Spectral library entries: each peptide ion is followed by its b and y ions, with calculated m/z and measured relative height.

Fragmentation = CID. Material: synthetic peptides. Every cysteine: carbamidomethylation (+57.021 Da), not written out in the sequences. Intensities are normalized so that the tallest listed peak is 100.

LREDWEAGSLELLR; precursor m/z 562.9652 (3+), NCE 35
175.1190/8% = y1
200.1212/1% = b3++
201.1472/2% = y3++
265.6685/1% = y4++
270.1924/3% = b2
288.2030/26% = y2
322.2105/8% = y5++
350.6743/12% = b5++
365.7265/10% = y6++
394.2372/11% = y7++
399.2350/1% = b3
401.2871/46% = y3
415.1956/36% = b6++
429.7558/25% = y8++
450.7141/69% = b7++
479.2249/33% = b8++
494.2771/4% = y9++
514.2620/14% = b4
522.7409/29% = b9++
530.3297/100% = y4
579.2829/42% = b10++
587.3168/2% = y10++
643.4138/56% = y5
643.8042/56% = b11++
700.3413/75% = b5
700.3463/75% = b12++
709.3515/1% = y12++
730.4457/20% = y6
756.8883/47% = b13++
787.4021/44% = y13++
787.4672/44% = y7
829.3839/39% = b6
858.5043/14% = y8
900.4210/18% = b7
957.4424/7% = b8
987.5469/1% = y9
1044.4745/6% = b9
1157.5586/1% = b10
1173.6262/1% = y10
1286.6012/1% = b11
1288.6532/1% = y11
1399.6852/1% = b12

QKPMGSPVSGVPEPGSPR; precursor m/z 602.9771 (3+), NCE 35
175.1190/1% = y1
208.6162/1% = y4++
243.1307/1% = b4++
257.1426/3% = y5++
257.1608/3% = b2
272.1717/1% = y2
315.1574/1% = b6++
354.2136/1% = b3
359.2037/1% = y3
363.6838/1% = b7++
370.1903/43% = y7++
413.2180/3% = b8++
416.2252/1% = y4
419.7245/1% = y8++
448.2352/3% = y9++
456.7340/3% = b9++
485.2448/5% = b10++
485.2541/5% = b4
491.7513/2% = y10++
513.2780/19% = y5
534.7789/94% = b11++
541.2855/1% = y11++
542.2755/1% = b5
629.3076/2% = b6
633.3279/1% = y13++
642.3206/1% = y6
647.8267/7% = b13++
696.3530/1% = b14++
724.8638/1% = b15++
726.3604/1% = b7
727.3588/1% = y15++
739.3734/100% = y7
768.3798/2% = b16++
775.8852/3% = y16++
825.4287/1% = b8
838.4418/1% = y8
895.4632/3% = y9
912.4608/1% = b9
969.4822/2% = b10
982.4952/1% = y10
1068.5507/15% = b11
1081.5636/1% = y11
1294.6460/1% = b13

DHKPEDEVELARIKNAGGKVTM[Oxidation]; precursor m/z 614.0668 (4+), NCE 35
191.0977/1% = b3++
203.0993/1% = b5+++
253.0931/18% = b2
267.1009/2% = y2
276.1465/1% = y5++
284.4558/1% = b7+++
304.6573/1% = y6++
317.4786/1% = b8+++
340.1758/1% = y7++
345.5269/2% = y10+++
360.4929/1% = b9+++
361.6588/3% = b6++
366.1693/1% = y3
381.1881/6% = b3
397.1973/3% = y8++
397.5606/3% = y11+++
398.1875/1% = b10+++
421.2397/1% = y12+++
426.1801/4% = b7++
458.9344/6% = y13+++
461.2448/1% = y9++
473.9003/3% = b12+++
475.7143/6% = b8++
478.2408/1% = b4
494.2643/2% = y4
501.9486/4% = y14+++
511.5950/1% = b13+++
517.7868/3% = y10++
534.9714/11% = y15+++
540.2357/16% = b9++
551.2858/9% = y5
554.2933/10% = b14+++
577.9856/16% = y16+++
592.3076/19% = b15+++
595.8373/7% = y11++
596.7776/13% = b10++
607.2834/2% = b5
608.3073/5% = y6
616.3279/1% = y17+++
631.3559/22% = y12++
632.2962/6% = b11++
659.3421/2% = y18+++
679.3444/14% = y7
687.8979/34% = y13++
691.6930/100% = y19+++
696.6993/1% = b19+++
710.3468/4% = b12++
722.3104/5% = b6
729.7220/4% = b20+++
734.3914/73% = y20+++
752.4193/59% = y14++
763.4046/7% = b21+++
766.8888/4% = b13++
793.3873/10% = y8
801.9534/13% = y15++
830.9363/13% = b14++
851.3530/5% = b7
866.4747/4% = y16++
921.4822/1% = y9
923.9882/7% = y17++
950.4214/2% = b8
980.4978/2% = b18++
988.5095/2% = y18++
1034.5663/1% = y10
1037.0359/1% = y19++
1044.5453/1% = b19++
1079.4640/2% = b9
1101.0834/1% = y20++
1169.6128/1% = y21++
1192.5481/1% = b10
1261.7045/1% = y12
1263.5852/1% = b11
1419.6863/1% = b12

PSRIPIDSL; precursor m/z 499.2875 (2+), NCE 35
185.0921/3% = b2
219.1339/22% = y2
276.1686/4% = b5++
332.7107/11% = b6++
334.1609/8% = y3
341.1932/11% = b3
390.2242/83% = b7++
433.7402/100% = b8++
447.2449/1% = y4
450.7611/2% = y8++
454.2773/42% = b4
544.2977/32% = y5
551.3300/4% = b5
657.3818/7% = y6
664.4141/45% = b6
779.4410/51% = b7
813.4828/3% = y7
866.4730/18% = b8
900.5149/6% = y8

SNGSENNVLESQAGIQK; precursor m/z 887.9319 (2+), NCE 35
259.1037/1% = b3
275.1714/4% = y2
346.1357/1% = b4
388.2554/4% = y3
445.2769/18% = y4
475.1783/2% = b5
487.2693/1% = y9++
516.3140/15% = y5
589.2213/3% = b6
644.3726/10% = y6
703.2642/3% = b7
715.3677/3% = y13++
731.4046/73% = y7
758.8837/10% = y14++
787.3945/14% = y15++
802.3326/18% = b8
844.4159/3% = y16++
860.4472/51% = y8
915.4166/5% = b9
973.5313/100% = y9
1044.4592/17% = b10
1072.5997/19% = y10
1131.4912/5% = b11
1186.6426/13% = y11
1259.5498/5% = b12
1300.6855/17% = y12
1330.5869/9% = b13
1387.6084/3% = b14
1429.7281/5% = y13
1500.6925/12% = b15
1516.7601/1% = y14
1628.7511/5% = b16

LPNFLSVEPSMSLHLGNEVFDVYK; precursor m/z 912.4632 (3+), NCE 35
310.1761/7% = y2
325.1870/2% = b3
336.1736/1% = y5++
409.2445/10% = y3
472.2554/25% = b4
507.2505/1% = y8++
524.2715/8% = y4
585.3395/16% = b5
592.3033/1% = y10++
660.8328/25% = y11++
671.3399/9% = y5
672.3715/11% = b6
717.3748/3% = y12++
760.8908/6% = y13++
770.4083/12% = y6
771.4399/16% = b7
776.8951/58% = b14++
833.4371/36% = b15++
869.9271/7% = y15++
899.4509/5% = y7
900.4825/18% = b8
918.9693/42% = b17++
983.4906/65% = b18++
997.5353/1% = b9
1013.4938/10% = y8
1033.0248/100% = b19++
1070.5153/74% = y9
1084.5674/3% = b10
1183.5994/38% = y10
1215.6078/2% = b11
1295.1383/3% = b23++
1302.6399/7% = b12
1320.6583/19% = y11
1415.7239/10% = b13
1433.7423/2% = y12
1520.7744/3% = y13
1552.7828/1% = b14
1651.8148/1% = y14
1665.8669/1% = b15
1738.8469/1% = y15
1835.8997/5% = y16
1836.9313/5% = b17
1964.9423/1% = y17
1965.9739/1% = b18

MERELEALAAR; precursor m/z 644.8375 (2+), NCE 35
246.1561/3% = y2
251.1608/2% = y5++
261.0904/6% = b2
317.1932/5% = y3
330.1627/3% = b5++
372.2242/3% = y7++
417.1915/15% = b3
430.2025/11% = b7++
430.2773/11% = y4
486.7446/4% = b8++
501.3144/53% = y5
514.7960/100% = y9++
522.2631/3% = b9++
546.2341/8% = b4
579.3173/9% = y10++
630.3569/20% = y6
659.3181/7% = b5
743.4410/30% = y7
788.3607/39% = b6
859.3978/15% = b7
872.4836/31% = y8
972.4819/17% = b8
1028.5847/2% = y9
1043.5190/21% = b9
1114.5562/27% = b10
1157.6273/1% = y10

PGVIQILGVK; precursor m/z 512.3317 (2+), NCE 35
147.1128/2% = y1
155.0815/20% = b2
246.1812/3% = y2
254.1499/52% = b3
303.2027/32% = y3
329.2183/1% = y6++
367.2340/21% = b4
385.7604/2% = y7++
416.2867/22% = y4
435.2946/2% = y8++
463.8053/1% = y9++
495.2926/15% = b5
529.3708/23% = y5
608.3766/16% = b6
657.4294/72% = y6
721.4607/20% = b7
770.5134/100% = y7
778.4822/11% = b8
869.5818/36% = y8
877.5505/24% = b9
926.6033/48% = y9

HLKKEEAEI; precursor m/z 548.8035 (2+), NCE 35
251.1503/27% = b2
261.1445/1% = y2
318.6950/1% = b5++
332.1816/1% = y3
379.2452/2% = b3
383.2163/2% = b6++
418.7349/10% = b7++
423.7320/1% = y7++
461.2242/2% = y4
480.2740/3% = y8++
483.2562/100% = b8++
507.3402/4% = b4
590.2668/1% = y5
636.3828/1% = b5
718.3618/7% = y6
765.4254/6% = b6
836.4625/8% = b7
846.4567/27% = y7
959.5408/7% = y8
965.5051/1% = b8

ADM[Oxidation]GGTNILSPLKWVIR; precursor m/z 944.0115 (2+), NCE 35
288.2030/2% = y2
334.1067/1% = b3
387.2714/4% = y3
391.1282/1% = b4
448.1497/1% = b5
549.1973/1% = b6
556.3530/2% = y9++
573.3508/19% = y4
663.2403/3% = b7
669.9164/4% = y11++
701.4457/6% = y5
720.4403/4% = y12++
776.3243/9% = b8
777.4617/12% = y14++
800.4136/2% = b15++
814.5298/2% = y6
850.9794/100% = y15++
889.4084/9% = b9
908.4929/4% = y16++
976.4404/3% = b10
998.6146/48% = y8
1073.4932/1% = b11
1111.6986/40% = y9
1186.5773/2% = b12
1224.7827/9% = y10
1314.6722/1% = b13
1338.8256/8% = y11
1439.8733/2% = y12
1496.8948/1% = y13
1500.7516/3% = b14
1553.9163/1% = y14
1599.8199/2% = b15
1700.9517/1% = y15
1712.9041/5% = b16

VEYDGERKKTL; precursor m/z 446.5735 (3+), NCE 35
132.1019/1% = y1
181.1259/1% = y3++
229.1183/9% = b2
233.1496/1% = y2
245.1734/1% = y4++
323.2239/1% = y5++
361.2445/1% = y3
387.7452/1% = y6++
392.1816/1% = b3
416.2560/7% = y7++
473.7694/2% = y8++
489.3395/1% = y4
507.2086/1% = b4
553.2855/1% = b9++
555.3011/100% = y9++
603.8093/1% = b10++
619.8224/22% = y10++
645.4406/1% = y5
693.2726/1% = b6
774.4832/1% = y6
831.5047/1% = y7
946.5316/1% = y8
977.4687/1% = b8